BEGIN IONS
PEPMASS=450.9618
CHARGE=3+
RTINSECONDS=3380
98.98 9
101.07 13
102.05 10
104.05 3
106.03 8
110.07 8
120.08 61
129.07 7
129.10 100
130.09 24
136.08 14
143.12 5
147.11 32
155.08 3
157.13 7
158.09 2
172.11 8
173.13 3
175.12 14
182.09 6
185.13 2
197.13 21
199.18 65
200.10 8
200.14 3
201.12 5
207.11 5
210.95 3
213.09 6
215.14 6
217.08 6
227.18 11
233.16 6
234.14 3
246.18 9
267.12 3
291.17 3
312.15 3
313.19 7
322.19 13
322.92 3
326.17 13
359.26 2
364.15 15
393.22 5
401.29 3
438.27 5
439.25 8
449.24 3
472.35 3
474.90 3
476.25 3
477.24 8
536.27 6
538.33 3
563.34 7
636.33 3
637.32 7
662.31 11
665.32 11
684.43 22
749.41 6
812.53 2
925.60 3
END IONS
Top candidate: LIQALKPDILVK [99%]
Modifications: none; Monoisotopic mass: 1349.8646 Da; Precursor error: -0.8 ppm; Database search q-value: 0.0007; Source protein: Bifunctional protein HldE (hldE, O25529); Residues: 408-419; Taxon: Helicobacter pylori; Observed mass: 1349.864 Da; Stretches of unproven order: Q3-A4, P7-D8
Fragment assignments: 101.07 [imm Q], 129.10 [y1-H2O], 130.09 [y1-NH3], 147.11 [y1], 199.18 [a2], 227.18 [b2], 246.18 [y2], 313.19 [int. IQA], 326.17 [int. PDI], 359.26 [y3], 439.25 [int. PDIL], 472.35 [y4], 684.43 [y6], 812.53 [y7], 925.60 [y8]

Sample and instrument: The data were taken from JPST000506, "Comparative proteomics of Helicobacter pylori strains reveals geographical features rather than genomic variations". Sample conditions: organism: Helicobacter pylori. The digest was prepared with trypsin.